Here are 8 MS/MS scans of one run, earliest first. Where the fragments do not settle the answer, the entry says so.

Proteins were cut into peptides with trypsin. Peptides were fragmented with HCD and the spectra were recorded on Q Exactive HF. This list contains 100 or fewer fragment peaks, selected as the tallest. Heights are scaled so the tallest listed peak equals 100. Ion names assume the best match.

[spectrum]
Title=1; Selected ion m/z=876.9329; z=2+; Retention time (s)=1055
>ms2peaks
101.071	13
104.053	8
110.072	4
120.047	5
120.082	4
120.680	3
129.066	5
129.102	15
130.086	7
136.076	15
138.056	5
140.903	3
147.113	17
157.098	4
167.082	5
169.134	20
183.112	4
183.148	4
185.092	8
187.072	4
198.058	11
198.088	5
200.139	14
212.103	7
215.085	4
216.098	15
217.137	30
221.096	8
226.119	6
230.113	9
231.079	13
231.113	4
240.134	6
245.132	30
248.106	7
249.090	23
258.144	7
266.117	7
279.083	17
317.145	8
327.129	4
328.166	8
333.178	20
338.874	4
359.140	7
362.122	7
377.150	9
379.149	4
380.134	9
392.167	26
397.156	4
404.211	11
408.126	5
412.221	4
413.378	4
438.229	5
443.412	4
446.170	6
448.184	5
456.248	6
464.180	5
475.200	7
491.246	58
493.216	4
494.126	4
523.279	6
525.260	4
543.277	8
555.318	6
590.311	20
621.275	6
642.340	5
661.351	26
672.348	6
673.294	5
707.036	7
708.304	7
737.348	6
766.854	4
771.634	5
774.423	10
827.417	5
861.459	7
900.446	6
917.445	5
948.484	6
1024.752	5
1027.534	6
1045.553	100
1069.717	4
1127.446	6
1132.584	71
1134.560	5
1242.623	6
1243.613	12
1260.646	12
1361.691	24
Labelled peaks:
y1 +K: 147.113
y3 +GE: 333.178
y4 +A: 404.211
y5 +S: 491.246
y6 +V: 590.311
y7 +A: 661.351
y9 +SL: 861.459
y11 +PS: 1045.553
y11^2: 523.279
y12 +S: 1132.584
y13 +Q: 1260.646
y14 +T: 1361.691
b2 +IM: 245.132
b3 +M[Oxidation]: 392.167
b4 +T: 493.216
b5 +Q: 621.275
b6 +S: 708.304
y1-18: 129.102
y1-17: 130.086
y2-18: 258.144
y11-18: 1027.534
y13-18: 1242.623
y13-17: 1243.613
y14-18^2: 672.348
b3-64: 328.166
b4-18: 475.200
a2: 217.137
int. AG: 129.066
int. SP-28: 157.098
int. SP-18: 167.082
int. SP: 185.092
int. GE: 187.072
int. QS-18: 198.088
int. TQ-18: 212.103
int. QS: 216.098
int. M[Oxidation]T-28: 221.096
int. TQ: 230.113
int. M[Oxidation]T-18: 231.079
int. M[Oxidation]T: 249.090
int. MM[Oxidation]: 279.083
int. TQS: 317.145
int. M[Oxidation]TQ-18: 359.140
int. MM[Oxidation]T-18: 362.122
int. M[Oxidation]TQ: 377.150
int. MM[Oxidation]T: 380.134
int. PSSLA: 456.248
int. M[Oxidation]TQS: 464.180
Q immonium: 101.071
M immonium: 104.053
Interpretation: IMM[Oxidation]TQSPSSLAVSAGEK (very strong)
Modified residues: oxidation on M3

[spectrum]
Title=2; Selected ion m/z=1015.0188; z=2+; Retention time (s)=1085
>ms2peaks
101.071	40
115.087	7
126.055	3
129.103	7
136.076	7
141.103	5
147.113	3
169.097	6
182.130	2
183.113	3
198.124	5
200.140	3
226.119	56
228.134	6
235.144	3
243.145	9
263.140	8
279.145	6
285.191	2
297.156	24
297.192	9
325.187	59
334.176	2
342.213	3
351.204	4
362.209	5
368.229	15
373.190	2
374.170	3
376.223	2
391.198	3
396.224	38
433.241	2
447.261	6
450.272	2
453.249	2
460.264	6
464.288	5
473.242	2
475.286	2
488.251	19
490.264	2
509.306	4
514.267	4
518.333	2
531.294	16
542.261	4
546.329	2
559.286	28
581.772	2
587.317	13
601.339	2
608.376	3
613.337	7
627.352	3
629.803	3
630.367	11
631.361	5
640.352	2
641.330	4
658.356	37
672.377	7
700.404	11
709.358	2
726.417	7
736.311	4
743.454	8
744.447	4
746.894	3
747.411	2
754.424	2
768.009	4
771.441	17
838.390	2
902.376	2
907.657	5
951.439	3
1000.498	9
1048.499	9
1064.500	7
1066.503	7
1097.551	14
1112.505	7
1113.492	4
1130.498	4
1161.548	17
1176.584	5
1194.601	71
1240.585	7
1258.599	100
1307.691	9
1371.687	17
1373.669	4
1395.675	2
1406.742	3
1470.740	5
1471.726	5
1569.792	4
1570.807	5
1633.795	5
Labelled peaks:
y1 +K: 147.113
y5: 709.358
y6 +E: 838.390
y8 +PE: 1064.500
y9 +P: 1161.548
y10 +P: 1258.599
y10^2: 629.803
y11 +L: 1371.687
y12 +V: 1470.740
b2 +AP: 169.097
b3 +Q: 297.156
b4 +V: 396.224
b5 +Y: 559.286
b6 +V: 658.356
b7 +L: 771.441
y1-18: 129.103
y8-64: 1000.498
y9-64: 1097.551
y10-64: 1194.601
y10-18: 1240.585
y11-64: 1307.691
b3-18: 279.145
b5-17: 542.261
b6-18: 640.352
b6-17: 641.330
a2: 141.103
a4: 368.229
a5: 531.294
int. PQV: 325.187
int. VYV: 362.209
int. YVL: 376.223
int. QVY: 391.198
int. PQVY: 488.251
int. QVYV: 490.264
int. PQVYV: 587.317
int. PQVYVL: 700.404
int. PPPEEE[Carbamidomethyl]: 736.311
Q immonium: 101.071
Y immonium: 136.076
Interpretation: APQVYVLPPPEEE[Carbamidomethyl]M[Oxidation]TKK (weak) or APQVYVLPPPEEEM[Oxidation]TK[Carbamidomethyl]K (very weak)

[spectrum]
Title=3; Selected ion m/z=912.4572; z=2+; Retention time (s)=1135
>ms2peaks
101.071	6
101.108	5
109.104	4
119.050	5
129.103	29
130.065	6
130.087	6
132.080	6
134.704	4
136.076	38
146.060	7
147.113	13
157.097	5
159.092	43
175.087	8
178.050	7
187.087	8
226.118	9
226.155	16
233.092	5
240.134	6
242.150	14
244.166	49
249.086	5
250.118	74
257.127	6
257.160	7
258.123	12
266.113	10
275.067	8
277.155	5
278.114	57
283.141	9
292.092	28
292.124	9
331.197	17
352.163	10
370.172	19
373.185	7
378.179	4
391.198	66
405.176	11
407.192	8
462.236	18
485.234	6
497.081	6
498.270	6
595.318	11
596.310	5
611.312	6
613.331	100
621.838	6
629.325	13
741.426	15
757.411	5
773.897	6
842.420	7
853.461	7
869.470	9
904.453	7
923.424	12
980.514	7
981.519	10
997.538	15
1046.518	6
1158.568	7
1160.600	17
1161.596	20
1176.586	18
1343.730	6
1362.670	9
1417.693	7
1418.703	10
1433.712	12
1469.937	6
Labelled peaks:
y1 +K: 147.113
y2 +P: 244.166
y3 +S: 331.197
y6 +PGQ: 613.331
y7 +K: 741.426
y8 +Q: 869.470
y9 +Q: 997.538
y10 +Y: 1160.600
y11 +W[Oxidation]: 1362.670
y12 +A: 1433.712
y13^2 +L: 773.897
b2 +NY: 278.114
b3 +L: 391.198
b4 +A: 462.236
y1-18: 129.103
y1-17: 130.087
y2-18: 226.155
y5-18: 498.270
y6-18: 595.318
y6-17: 596.310
y9-17: 980.514
b3-18: 373.185
a2: 250.118
int. QQ: 257.127
int. QK: 257.160
int. YL: 277.155
int. PGQ: 283.141
int. PGQS: 370.172
Q immonium: 101.071
K immonium: 101.108
Y immonium: 136.076
W immonium: 159.092
y10 isotope: 1161.596
Interpretation: NYLAW[Oxidation]YQQKPGQSPK (moderate)

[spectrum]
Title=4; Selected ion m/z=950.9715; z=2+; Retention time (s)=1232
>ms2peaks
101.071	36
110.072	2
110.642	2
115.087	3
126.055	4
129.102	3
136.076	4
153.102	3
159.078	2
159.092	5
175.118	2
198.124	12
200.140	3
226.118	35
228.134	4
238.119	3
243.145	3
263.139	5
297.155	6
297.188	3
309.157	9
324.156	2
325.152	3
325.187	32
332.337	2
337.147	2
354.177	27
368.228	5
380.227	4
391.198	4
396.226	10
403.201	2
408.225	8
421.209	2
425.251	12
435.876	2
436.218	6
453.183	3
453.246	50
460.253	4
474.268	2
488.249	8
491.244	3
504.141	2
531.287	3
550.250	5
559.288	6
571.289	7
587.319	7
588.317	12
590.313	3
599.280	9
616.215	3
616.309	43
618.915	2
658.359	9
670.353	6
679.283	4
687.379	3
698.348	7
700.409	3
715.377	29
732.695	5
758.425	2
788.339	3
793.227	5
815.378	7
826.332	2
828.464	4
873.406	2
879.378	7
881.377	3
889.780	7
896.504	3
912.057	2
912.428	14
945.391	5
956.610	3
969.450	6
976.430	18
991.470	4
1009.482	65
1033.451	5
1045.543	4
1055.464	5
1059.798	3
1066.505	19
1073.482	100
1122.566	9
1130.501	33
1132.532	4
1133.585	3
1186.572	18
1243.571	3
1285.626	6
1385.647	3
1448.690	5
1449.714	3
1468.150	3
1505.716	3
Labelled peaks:
y7: 879.378
y8 +P: 976.430
y9 +P: 1073.482
y10 +L: 1186.572
y11 +V: 1285.626
y12 +Y: 1448.690
b2 +[Carbamidomethyl]-AP: 226.118
b3 +Q: 354.177
b4 +V: 453.246
b5 +Y: 616.309
b6 +V: 715.377
b7 +L: 828.464
y1-18: 129.102
y7-64: 815.378
y8-64: 912.428
y9-64: 1009.482
y9-18: 1055.464
y10-64: 1122.566
b3-17: 337.147
b4-17: 436.218
b5-17: 599.280
b6-17: 698.348
a1: 101.071
a2: 198.124
a4: 425.251
a5: 588.317
a6: 687.379
int. QV-28: 200.140
int. QV: 228.134
int. VY: 263.139
int. PPE: 324.156
int. PQV: 325.187
int. QVY: 391.198
int. PPPE: 421.209
int. PQVY: 488.249
int. PPPEE: 550.250
int. PQVYV: 587.319
Y immonium: 136.076
Interpretation: [Carbamidomethyl]-APQVYVLPPPEEEM[Oxidation]TK (moderate)

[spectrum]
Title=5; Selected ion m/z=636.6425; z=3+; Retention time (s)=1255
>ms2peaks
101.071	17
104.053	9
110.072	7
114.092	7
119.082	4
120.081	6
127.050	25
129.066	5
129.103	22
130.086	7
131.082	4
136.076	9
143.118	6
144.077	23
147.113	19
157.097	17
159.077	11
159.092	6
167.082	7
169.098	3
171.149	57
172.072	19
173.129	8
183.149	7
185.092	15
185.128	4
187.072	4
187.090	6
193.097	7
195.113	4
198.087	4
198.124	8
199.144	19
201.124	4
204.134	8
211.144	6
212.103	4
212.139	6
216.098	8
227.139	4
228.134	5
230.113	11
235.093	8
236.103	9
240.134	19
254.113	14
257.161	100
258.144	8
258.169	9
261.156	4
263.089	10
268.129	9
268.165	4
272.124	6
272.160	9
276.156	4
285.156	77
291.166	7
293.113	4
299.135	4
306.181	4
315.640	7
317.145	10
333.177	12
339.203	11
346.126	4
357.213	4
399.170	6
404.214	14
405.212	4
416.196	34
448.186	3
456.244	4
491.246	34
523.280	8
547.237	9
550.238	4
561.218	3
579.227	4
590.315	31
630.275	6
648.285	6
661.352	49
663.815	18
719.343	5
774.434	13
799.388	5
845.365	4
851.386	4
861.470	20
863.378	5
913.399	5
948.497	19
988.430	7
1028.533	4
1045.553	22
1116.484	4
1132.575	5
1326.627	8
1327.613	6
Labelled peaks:
y1 +K: 147.113
y2 +E: 276.156
y3 +G: 333.177
y4 +A: 404.214
y5 +S: 491.246
y6 +V: 590.315
y7 +A: 661.352
y8 +L: 774.434
y9 +S: 861.470
y10 +S: 948.497
y11 +P: 1045.553
y11^2: 523.280
b1 +[Carbamidomethyl]-N: 172.072
b2 +I: 285.156
b3 +M: 416.196
b4 +M: 547.237
b5 +T: 648.285
b7 +QS: 863.378
y1-18: 129.103
y1-17: 130.086
y2-18: 258.144
y11-17: 1028.533
b2-17: 268.129
b3-17: 399.170
b5-18: 630.275
b7-18: 845.365
b10-18: 1116.484
a1: 144.077
a2: 257.161
int. AG: 129.066
int. SA-28: 131.082
int. SP-28: 157.097
int. SA: 159.077
int. SP-18: 167.082
int. SL-28: 173.129
int. SP: 185.092
int. LA: 185.128
int. GE: 187.072
int. QS-18: 198.087
int. SL: 201.124
int. TQ-18: 212.103
int. QS: 216.098
int. TQ: 230.113
int. MM-28: 235.093
int. SPS-18: 254.113
int. MM: 263.089
int. SPS: 272.124
int. SLA: 272.160
int. TQS-18: 299.135
int. TQS: 317.145
int. MTQS: 448.186
int. PSSLA: 456.244
Q immonium: 101.071
M immonium: 104.053
Interpretation: [Carbamidomethyl]-NIMMTQSPSSLAVSAGEK (strong)
Modified residues: carbamidomethylation on the N-terminus

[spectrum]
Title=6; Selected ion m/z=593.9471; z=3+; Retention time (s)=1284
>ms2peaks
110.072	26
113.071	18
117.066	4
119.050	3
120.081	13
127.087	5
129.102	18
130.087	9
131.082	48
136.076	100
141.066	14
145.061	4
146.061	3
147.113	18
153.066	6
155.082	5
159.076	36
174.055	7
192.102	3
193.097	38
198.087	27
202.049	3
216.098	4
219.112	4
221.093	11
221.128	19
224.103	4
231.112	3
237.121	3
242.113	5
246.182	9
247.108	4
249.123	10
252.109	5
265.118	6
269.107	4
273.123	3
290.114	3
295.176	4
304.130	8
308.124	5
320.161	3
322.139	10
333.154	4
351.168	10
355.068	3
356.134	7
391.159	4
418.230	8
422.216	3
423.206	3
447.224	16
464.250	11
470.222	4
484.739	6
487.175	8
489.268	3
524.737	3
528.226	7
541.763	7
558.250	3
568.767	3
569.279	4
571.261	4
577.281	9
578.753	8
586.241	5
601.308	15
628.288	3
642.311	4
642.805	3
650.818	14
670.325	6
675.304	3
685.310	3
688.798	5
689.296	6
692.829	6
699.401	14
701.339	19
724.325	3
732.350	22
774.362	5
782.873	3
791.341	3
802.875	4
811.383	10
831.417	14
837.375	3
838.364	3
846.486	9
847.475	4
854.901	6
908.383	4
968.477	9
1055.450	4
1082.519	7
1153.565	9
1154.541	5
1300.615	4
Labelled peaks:
y1 +K: 147.113
y2 +V: 246.182
y9: 1153.565
y9^2: 577.281
y10 +F: 1300.615
y10^2: 650.818
y11^2 +T: 701.339
y12^2 +Y: 782.873
y13^2 +G: 811.383
y14^2 +S: 854.901
b2 +AS: 159.076
b3 +G: 216.098
y1-18: 129.102
y1-17: 130.087
y9-17^2: 568.767
y10-17^2: 642.311
y11-17^2: 692.829
y12-17^2: 774.362
y13-17^2: 802.875
b2-18: 141.066
b3-18: 198.087
a2: 131.082
int. SG-28: 117.066
int. SG: 145.061
int. GY-28: 193.097
int. GY: 221.093
int. TF-28: 221.128
int. TF-18: 231.112
int. YT-18: 247.108
int. TF: 249.123
int. YT: 265.118
int. SGY-18: 290.114
int. GYT-18: 304.130
int. SGY: 308.124
int. GYT: 322.139
F immonium: 120.081
Y immonium: 136.076
Interpretation: ASGYTFTS[Formyl]YDINWVK (weak) or ASGYTFT[Formyl]SYDINWVK (very weak)

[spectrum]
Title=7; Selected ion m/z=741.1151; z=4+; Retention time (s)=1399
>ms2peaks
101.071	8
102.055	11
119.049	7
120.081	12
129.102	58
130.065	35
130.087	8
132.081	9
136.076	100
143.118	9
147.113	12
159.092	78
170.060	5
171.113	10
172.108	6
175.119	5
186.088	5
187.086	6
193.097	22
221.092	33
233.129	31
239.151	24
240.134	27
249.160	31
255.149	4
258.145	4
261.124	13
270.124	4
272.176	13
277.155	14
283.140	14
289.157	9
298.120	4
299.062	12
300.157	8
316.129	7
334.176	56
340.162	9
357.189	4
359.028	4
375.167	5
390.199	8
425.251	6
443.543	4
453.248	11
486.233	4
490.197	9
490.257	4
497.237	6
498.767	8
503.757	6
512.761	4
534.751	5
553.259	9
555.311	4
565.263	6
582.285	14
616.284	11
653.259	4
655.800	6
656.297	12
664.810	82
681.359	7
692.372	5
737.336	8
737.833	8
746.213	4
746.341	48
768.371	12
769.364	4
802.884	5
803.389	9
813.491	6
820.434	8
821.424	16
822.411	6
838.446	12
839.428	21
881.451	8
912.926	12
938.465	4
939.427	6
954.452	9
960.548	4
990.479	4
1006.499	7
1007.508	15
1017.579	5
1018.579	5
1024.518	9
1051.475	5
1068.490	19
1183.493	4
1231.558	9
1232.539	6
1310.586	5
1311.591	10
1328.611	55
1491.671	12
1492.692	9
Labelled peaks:
y1 +K: 147.113
y3 +NE: 390.199
y4 +Y: 553.259
y10: 1231.558
y10^2: 616.284
y11 +P: 1328.611
y11^2: 664.810
y11^3: 443.543
y12 +Y: 1491.671
y12^2: 746.341
y13^2 +I: 802.884
y1-18: 129.102
y1-17: 130.087
y2-18: 258.145
y2-17^2: 130.065
y3-17^2: 187.086
y11-18: 1310.586
y11-17: 1311.591
y11-18^2: 655.800
y11-17^2: 656.297
y12-18^2: 737.336
y12-17^2: 737.833
b18-17^2: 1006.499
a1: 101.071
int. WIG: 357.189
int. GLEW: 486.233
E immonium: 102.055
Y immonium: 136.076
W immonium: 159.092
y13^2 isotope: 803.389
Interpretation: QRTGQGLEWIGEIYPRSGNTYYNEK with an M+2 precursor (strong)
Modified residues: none

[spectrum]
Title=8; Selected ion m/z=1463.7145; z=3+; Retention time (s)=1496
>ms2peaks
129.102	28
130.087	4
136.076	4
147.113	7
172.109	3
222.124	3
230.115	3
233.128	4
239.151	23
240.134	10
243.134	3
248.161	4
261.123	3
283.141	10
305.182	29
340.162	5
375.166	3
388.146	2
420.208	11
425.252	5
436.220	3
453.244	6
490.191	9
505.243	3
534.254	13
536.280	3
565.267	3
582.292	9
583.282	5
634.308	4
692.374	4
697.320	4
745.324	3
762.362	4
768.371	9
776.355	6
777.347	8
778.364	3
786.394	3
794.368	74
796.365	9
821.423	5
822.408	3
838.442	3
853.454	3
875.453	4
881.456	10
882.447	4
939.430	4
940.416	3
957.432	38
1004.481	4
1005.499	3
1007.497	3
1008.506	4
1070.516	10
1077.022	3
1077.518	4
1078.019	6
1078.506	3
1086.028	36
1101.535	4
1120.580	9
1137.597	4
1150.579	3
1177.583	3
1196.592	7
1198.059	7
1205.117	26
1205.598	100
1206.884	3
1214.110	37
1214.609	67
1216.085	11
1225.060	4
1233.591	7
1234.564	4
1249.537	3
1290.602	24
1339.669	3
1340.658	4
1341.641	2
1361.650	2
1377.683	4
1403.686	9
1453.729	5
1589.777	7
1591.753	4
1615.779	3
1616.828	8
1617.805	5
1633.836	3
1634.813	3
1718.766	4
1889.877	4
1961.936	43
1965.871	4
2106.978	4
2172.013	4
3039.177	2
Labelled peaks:
y27^2: 1634.813
b11: 1403.686
b18^2: 1077.022
b27^2: 1617.805
b35^2: 2106.978
Y immonium: 136.076
b18^2 isotope: 1077.518
b18^2 2nd isotope: 1078.019
Interpretation: LQFRKC[Carbamidomethyl]TANHFEDVYVGSETEFIVLHIDPNVDYQFR with an M+2 precursor (weak) or AQGLPWSC[Carbamidomethyl]TVEDVLSFFSDC[Carbamidomethyl]RIHNGENGIHFLLNRDGK (very weak)